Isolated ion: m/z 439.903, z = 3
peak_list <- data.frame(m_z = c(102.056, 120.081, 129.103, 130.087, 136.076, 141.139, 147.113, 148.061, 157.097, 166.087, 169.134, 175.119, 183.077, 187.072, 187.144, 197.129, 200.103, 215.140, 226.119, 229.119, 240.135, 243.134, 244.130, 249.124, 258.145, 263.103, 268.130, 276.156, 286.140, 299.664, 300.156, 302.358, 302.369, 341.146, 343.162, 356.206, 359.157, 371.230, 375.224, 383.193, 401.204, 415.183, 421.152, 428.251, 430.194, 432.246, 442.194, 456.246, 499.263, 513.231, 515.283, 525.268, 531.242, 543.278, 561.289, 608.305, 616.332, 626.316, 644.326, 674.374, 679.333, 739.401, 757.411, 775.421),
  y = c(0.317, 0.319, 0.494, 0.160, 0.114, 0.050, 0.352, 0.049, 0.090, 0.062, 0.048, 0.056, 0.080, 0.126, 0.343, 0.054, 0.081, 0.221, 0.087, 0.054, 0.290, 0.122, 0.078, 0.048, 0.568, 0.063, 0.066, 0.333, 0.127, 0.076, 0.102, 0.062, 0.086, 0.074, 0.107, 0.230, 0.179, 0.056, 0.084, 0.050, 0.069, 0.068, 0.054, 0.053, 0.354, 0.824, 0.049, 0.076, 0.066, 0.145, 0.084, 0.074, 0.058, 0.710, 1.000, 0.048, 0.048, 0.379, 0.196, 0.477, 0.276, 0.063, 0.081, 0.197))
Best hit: DKDALTLEGVEK [99%]
Modified residues: none
Chemical formula: C56H96N14O22
Monoisotopic mass: 1316.6824 Da
Share of listed intensity explained: 76%
Cleavages seen: 10 of 11
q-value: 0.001
Protein: Septum site-determining protein MinD (minD, A0A2S6EY78)
Residues: 93-104
Organism: Legionella pneumophila
Order taken from the database: D1-K2
Fragment ions:
y(5): 561.289
y(4): 432.246
b(5): 543.278
y(2)-H2O: 258.145
y(1)-H2O: 129.103
y(6): 674.374
b(6)-H2O: 626.316
b(4): 430.194
y(1): 147.113
LT-CO internal: 187.144
y(2): 276.156
Imm-E: 102.056
LT internal: 215.140
y(7): 775.421
b(6): 644.326
b(3): 359.157
y(1)-NH3: 130.087
EGV internal: 286.140
DA internal: 187.072
LE internal: 243.134
DAL internal: 300.156
GV internal: 157.097
b(2)-H2O: 226.119
a(5): 515.283
y(3): 375.224
b(7): 757.411
b(2): 244.130
b(5)-H2O: 525.268
b(3)-H2O: 341.146
DALT internal: 401.204
EGVE internal: 415.183
EGV-H2O internal: 268.130
b(7)-H2O: 739.401
VE internal: 229.119
LT-H2O internal: 197.129
KDAL internal: 428.251
a(6): 616.332

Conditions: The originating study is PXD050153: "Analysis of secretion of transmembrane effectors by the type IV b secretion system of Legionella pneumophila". This sample is of Legionella pneumophila origin. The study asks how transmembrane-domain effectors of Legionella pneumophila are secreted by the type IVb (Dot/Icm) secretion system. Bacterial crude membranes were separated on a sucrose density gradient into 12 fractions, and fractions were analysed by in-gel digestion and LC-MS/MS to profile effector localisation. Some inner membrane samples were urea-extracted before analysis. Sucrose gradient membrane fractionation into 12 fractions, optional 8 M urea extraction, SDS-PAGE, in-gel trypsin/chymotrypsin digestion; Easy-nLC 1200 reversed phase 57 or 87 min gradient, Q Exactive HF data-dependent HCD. The peptides come from proteins digested with trypsin. Fragmentation = HCD.